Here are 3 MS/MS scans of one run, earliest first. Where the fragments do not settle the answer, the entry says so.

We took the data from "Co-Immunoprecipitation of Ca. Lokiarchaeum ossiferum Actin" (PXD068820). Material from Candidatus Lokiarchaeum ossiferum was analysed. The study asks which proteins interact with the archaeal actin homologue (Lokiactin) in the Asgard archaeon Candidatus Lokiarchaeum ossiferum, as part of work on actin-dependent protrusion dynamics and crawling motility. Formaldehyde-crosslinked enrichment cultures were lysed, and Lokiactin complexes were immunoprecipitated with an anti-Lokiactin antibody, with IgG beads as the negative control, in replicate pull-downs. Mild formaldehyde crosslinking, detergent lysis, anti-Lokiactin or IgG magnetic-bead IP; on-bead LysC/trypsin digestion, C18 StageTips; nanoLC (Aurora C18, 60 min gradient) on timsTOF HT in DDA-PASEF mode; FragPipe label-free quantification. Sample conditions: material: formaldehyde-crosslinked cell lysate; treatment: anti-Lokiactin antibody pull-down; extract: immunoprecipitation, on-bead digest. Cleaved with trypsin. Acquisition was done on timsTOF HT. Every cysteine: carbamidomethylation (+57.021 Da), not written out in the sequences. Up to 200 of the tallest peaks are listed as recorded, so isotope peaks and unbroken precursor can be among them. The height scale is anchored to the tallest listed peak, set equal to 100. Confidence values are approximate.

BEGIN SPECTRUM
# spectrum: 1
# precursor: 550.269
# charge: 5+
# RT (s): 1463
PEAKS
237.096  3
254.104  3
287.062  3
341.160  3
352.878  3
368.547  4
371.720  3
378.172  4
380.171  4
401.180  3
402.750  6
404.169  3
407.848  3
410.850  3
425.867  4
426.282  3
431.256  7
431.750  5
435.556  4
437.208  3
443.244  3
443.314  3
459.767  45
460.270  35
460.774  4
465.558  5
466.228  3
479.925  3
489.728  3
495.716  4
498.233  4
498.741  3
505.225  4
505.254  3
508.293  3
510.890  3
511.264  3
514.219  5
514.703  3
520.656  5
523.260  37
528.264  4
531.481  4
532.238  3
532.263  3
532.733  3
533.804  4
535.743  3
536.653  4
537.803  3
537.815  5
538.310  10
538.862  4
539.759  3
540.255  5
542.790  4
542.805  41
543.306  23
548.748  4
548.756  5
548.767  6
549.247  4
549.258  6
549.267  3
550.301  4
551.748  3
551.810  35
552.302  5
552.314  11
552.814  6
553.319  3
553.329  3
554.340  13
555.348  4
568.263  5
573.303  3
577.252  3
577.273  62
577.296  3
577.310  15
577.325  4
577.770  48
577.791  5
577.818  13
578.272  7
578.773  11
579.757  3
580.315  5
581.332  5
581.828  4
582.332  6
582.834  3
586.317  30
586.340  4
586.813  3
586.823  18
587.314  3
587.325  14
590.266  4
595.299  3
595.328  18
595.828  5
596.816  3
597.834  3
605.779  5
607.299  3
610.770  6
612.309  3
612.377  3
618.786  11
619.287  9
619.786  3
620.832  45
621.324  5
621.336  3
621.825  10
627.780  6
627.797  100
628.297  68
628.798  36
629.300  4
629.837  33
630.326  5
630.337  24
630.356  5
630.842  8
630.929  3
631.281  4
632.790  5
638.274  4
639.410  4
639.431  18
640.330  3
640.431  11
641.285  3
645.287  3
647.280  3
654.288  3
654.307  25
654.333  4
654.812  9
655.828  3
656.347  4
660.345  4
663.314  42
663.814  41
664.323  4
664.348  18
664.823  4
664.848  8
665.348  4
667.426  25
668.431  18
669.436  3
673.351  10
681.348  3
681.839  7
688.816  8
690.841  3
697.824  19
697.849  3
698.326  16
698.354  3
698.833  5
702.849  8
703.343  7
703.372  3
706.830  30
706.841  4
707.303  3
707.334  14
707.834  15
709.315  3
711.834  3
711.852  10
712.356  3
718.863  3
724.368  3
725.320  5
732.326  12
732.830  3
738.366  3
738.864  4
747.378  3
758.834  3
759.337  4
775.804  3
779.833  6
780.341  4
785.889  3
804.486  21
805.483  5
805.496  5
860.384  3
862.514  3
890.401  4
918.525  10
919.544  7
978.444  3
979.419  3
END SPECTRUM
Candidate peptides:
1) RVLGQLHGGPSSCSGTGTNRSDQYGR | 40%
Peak labels:
378.172,y3-NH3
402.750,b7 2+
426.282,b4
431.256,b8 2+
459.767,b9 2+
460.270,b9 2+ 13C
460.774,b9 2+ 13C2
489.728,y8-NH3 2+
498.233,y8 2+
505.254,y4-H2O
508.293,b10 2+
523.260,y4
532.263,b16 3+
539.759,y9-H2O 2+
540.255,y9-NH3 2+
542.805,b11-H2O 2+
543.306,b11-H2O 2+ 13C
554.340,b5
555.348,b5 13C
568.263,y10-H2O 2+
577.273,y10 2+
586.317,b12-H2O 2+
586.823,b12-H2O 2+ 13C
587.325,b12-H2O 2+ 13C2
595.328,b12 2+
595.828,b12 2+ 13C
618.786,y11-H2O 2+
619.287,y11-H2O 2+ 13C
619.786,y11-H2O 2+ 13C2
627.797,y11 2+
628.297,y11 2+ 13C
628.798,y11 2+ 13C2
629.300,y11 2+ 13C3
639.431,a6
640.431,a6 13C
667.426,b6
668.431,b6 13C
669.436,b6 13C2
707.303,y6-H2O
718.863,b14 2+
725.320,y6
738.366,b15-H2O 2+
738.864,b15-NH3 2+
747.378,b15 2+
779.833,y14 2+
780.341,y14 2+ 13C
804.486,b7
805.483,b7 13C
805.496,b7 13C
918.525,b9
978.444,y8-NH3

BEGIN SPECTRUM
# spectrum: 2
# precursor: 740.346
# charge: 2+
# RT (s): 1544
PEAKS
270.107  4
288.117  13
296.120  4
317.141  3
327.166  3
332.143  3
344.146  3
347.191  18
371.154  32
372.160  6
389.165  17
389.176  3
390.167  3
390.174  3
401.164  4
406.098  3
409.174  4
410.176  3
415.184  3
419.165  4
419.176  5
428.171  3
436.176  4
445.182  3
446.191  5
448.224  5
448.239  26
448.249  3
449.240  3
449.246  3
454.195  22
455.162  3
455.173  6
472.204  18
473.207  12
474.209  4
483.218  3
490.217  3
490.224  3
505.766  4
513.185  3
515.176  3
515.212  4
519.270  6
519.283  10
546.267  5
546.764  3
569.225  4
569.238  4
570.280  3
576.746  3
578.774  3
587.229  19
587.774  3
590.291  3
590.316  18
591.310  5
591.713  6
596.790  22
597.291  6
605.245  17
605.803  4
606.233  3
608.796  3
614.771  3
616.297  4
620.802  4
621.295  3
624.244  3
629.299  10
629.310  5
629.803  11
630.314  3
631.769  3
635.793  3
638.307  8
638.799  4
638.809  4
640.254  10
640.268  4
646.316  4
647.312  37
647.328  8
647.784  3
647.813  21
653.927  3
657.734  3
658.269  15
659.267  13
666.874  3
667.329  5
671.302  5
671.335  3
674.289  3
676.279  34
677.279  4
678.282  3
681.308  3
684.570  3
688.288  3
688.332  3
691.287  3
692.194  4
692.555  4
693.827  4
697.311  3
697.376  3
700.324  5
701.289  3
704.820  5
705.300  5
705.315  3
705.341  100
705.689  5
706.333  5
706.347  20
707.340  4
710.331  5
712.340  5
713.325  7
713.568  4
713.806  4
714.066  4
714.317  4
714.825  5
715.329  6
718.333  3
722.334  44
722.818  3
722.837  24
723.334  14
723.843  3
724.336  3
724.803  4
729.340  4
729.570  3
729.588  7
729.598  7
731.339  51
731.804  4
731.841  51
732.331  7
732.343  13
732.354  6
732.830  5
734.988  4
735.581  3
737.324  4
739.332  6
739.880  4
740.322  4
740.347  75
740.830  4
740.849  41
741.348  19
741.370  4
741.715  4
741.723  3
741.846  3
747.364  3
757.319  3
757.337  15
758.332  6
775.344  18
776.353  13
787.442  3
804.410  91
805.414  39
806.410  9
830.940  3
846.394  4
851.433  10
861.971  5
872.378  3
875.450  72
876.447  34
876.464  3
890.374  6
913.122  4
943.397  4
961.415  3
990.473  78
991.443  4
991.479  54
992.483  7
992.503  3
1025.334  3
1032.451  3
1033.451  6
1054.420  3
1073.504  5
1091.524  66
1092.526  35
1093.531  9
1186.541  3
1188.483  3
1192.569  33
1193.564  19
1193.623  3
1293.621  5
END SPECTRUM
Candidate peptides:
1) GETTTDAVDAATAEK | 75%
Peak labels:
270.107,b3-H2O
288.117,b3
332.143,internal-ETT
347.191,y3
371.154,b4-H2O
372.160,b4-H2O 13C
389.165,b4
390.167,b4 13C
401.164,internal-DAVD
419.176,internal-TTTD
448.239,y4
449.240,y4 13C
449.246,y4 13C
472.204,b5-H2O
473.207,b5-H2O 13C
474.209,b5-H2O 13C2
490.217,b5
519.283,y5
546.267,y11 2+
546.764,y11 2+ 13C
587.229,b6-H2O
587.774,y12-H2O 2+
590.316,y6
596.790,y12 2+
597.291,y12 2+ 13C
605.245,b6
638.307,y13-H2O 2+
638.799,y13-NH3 2+
638.809,y13-H2O 2+ 13C
647.312,y13 2+
647.813,y13 2+ 13C
658.269,b7-H2O
659.267,b7-H2O 13C
676.279,b7
677.279,b7 13C
678.282,b7 13C2
705.341,y7
706.347,y7 13C
731.339,p-H2O 2+
731.841,p-NH3 2+
732.343,p-NH3 2+ 13C
740.347,p 2+
740.849,p 2+ 13C
741.348,p 2+ 13C2
757.337,b8-H2O
775.344,b8
776.353,b8 13C
804.410,y8
805.414,y8 13C
872.378,b9-H2O
875.450,y9
876.447,y9 13C
890.374,b9
943.397,b10-H2O
961.415,b10
990.473,y10
991.479,y10 13C
992.483,y10 13C2
1032.451,b11
1073.504,y11-H2O
1091.524,y11
1092.526,y11 13C
1093.531,y11 13C2
1186.541,b13-H2O
1192.569,y12
1193.564,y12 13C
1293.621,y13

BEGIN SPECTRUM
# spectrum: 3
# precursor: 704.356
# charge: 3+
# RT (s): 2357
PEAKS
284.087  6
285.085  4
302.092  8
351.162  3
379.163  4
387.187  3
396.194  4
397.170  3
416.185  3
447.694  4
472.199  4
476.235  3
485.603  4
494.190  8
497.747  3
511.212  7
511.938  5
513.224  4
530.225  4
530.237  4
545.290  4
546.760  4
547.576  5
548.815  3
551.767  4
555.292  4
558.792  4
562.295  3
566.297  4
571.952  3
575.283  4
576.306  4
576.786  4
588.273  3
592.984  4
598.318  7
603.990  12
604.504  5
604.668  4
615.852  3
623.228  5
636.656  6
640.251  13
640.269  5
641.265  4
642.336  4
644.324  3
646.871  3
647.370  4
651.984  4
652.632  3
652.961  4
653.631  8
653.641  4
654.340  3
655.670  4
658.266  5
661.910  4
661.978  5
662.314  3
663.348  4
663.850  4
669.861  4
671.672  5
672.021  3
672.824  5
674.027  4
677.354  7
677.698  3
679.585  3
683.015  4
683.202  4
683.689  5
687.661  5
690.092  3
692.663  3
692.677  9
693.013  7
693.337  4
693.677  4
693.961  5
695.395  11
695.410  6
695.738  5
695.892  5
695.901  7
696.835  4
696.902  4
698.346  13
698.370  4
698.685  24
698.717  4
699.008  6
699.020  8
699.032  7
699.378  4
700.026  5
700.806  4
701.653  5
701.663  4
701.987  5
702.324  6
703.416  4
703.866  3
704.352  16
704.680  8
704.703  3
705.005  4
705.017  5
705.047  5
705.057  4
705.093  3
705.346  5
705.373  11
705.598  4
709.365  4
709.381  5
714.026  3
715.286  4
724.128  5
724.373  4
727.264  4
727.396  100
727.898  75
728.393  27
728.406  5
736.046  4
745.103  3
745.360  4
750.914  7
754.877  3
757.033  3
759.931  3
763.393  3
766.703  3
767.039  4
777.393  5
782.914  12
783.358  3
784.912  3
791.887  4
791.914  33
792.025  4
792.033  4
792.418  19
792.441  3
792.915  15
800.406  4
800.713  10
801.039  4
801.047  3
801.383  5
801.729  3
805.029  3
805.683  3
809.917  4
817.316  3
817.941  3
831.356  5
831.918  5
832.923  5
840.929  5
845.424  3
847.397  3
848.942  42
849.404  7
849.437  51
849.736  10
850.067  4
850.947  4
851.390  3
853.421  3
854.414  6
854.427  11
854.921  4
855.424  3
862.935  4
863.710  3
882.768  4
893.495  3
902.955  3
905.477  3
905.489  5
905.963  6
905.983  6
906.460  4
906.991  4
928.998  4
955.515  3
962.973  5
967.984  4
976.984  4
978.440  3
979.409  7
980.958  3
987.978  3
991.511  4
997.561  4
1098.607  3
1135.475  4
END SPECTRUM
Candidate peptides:
1) EGDLNEPM(ox)LVEHDLSIRK | 35%
Peak labels:
284.087,b3-H2O
397.170,b4-H2O
511.212,b5-H2O
548.815,y9 2+
603.990,y15 3+
640.251,b6-H2O
642.336,y16 3+
658.266,b6
669.861,y11-H2O 2+
695.395,y12-CH4SO 2+
695.892,y12-CH4SO 2+ 13C
698.346,p-H2O 3+
698.685,p-NH3 3+
699.020,p-NH3 3+ 13C
704.352,p 3+
704.680,p 3+ 13C
705.017,p 3+ 13C2
727.396,y12 2+
727.898,y12 2+ 13C
728.406,y12 2+ 13C2
782.914,y13-H2O 2+
791.914,y13 2+
792.418,y13 2+ 13C
792.915,y13 2+ 13C2
848.942,y14 2+
849.437,y14 2+ 13C
905.489,y15 2+
905.983,y15 2+ 13C
991.511,y17 2+
997.561,y8